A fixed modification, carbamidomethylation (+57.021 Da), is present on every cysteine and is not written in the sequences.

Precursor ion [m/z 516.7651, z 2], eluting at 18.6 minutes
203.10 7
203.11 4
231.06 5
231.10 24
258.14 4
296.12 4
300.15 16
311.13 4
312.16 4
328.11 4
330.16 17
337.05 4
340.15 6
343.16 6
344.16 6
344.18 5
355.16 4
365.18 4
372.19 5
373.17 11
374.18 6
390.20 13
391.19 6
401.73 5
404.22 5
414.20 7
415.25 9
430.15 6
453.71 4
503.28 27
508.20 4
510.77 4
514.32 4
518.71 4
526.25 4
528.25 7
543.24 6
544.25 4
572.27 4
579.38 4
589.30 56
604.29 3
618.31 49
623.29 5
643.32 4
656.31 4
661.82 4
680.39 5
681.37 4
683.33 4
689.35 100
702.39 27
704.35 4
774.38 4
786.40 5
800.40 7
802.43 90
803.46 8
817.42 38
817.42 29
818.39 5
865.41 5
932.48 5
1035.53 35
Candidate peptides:
1. TELADINEK (secure)
Modifications: none
Theoretical neutral mass: 1031.5135 Da
Precursor error: +2.1 ppm
Explained intensity: 47%
Bond coverage: 5 of 8
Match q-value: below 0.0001
Precursor neutral mass: 1031.516 Da
Explained peaks:
390.20	y3 +NEK
503.28	y4 +I
618.31	y5 +D
689.35	y6 +A
802.43	y7 +L
231.10	b2 +TE
344.18	b3 +L
643.32	b6 +ADI
258.14	y2-H2O
372.19	y3-H2O
373.17	y3-NH3
203.10	a2
300.15	LAD internal
343.16	DIN internal
414.20	ADIN internal
Apparently also in the isolation window: TLDIANQTR, 2+, precursor 516.28. Ions: b3 330.16, y3 404.22, y5 589.30, y6 702.39, y7 817.42

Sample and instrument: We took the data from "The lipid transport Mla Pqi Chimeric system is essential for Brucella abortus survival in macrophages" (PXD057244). The specimen is from Brucella abortus. Sample details: material: cell lysate; extract: Strep-tag affinity pull-down of MpcA (MagStrep XT beads). Proteolytic enzyme: trypsin. Note that the instrument was timsTOF Pro.